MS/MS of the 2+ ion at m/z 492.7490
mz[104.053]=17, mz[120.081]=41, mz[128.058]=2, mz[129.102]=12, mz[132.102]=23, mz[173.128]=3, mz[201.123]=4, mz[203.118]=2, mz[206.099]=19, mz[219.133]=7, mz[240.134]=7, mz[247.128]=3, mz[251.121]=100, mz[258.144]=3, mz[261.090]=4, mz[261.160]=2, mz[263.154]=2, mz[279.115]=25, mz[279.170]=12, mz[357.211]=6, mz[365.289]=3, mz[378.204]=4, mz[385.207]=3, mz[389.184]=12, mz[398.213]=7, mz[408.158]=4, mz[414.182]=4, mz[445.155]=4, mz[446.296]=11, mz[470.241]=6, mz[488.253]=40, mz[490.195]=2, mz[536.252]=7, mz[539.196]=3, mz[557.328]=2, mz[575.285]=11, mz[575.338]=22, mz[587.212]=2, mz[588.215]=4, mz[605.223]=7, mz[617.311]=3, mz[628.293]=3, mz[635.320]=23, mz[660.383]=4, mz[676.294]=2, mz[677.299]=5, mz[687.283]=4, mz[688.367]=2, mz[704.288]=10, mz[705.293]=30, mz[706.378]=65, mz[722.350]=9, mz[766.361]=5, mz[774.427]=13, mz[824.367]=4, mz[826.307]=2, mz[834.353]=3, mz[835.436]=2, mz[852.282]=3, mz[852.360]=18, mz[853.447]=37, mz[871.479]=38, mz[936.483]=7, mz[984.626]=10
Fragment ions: [(132.102, "y_1"), (219.133, "y_2"), (446.296, "y_4"), (575.338, "y_5"), (706.378, "y_6"), (853.447, "y_7"), (279.115, "b_2"), (539.196, "b_4"), (766.361, "b_6"), (201.123, "y_2-H2O"), (557.328, "y_5-H2O"), (279.170, "y_5-H2O++"), (688.367, "y_6-H2O"), (835.436, "y_7-H2O"), (251.121, "a_2"), (240.134, "int. EK-H2O"), (258.144, "int. EK"), (261.090, "int. ME"), (357.211, "int. EKV"), (389.184, "int. MEK"), (408.158, "int. FME"), (488.253, "int. MEKV"), (536.252, "int. FMEK"), (104.053, "immonium M"), (120.081, "immonium F")]
Best match: MFMEKVSL, probability 99%
Chemical formula: C44H73N9O12S2 | Theoretical neutral mass: 983.4820 Da | Mass error: +1.5 ppm | Protein's organism: Homo sapiens | Observed mass: 983.483 Da

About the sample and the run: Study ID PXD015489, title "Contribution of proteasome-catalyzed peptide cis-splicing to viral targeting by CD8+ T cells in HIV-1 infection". The sample is from Homo sapiens. Sample details: strain: C8166; material: T cell line cells; treatment: HIV-1 IIIB infection; extract: HLA class I-bound peptides (W6/32 immunoprecipitation). No enzymatic digestion preceded the measurement of these peptides. Acquisition was done on Orbitrap Fusion Lumos.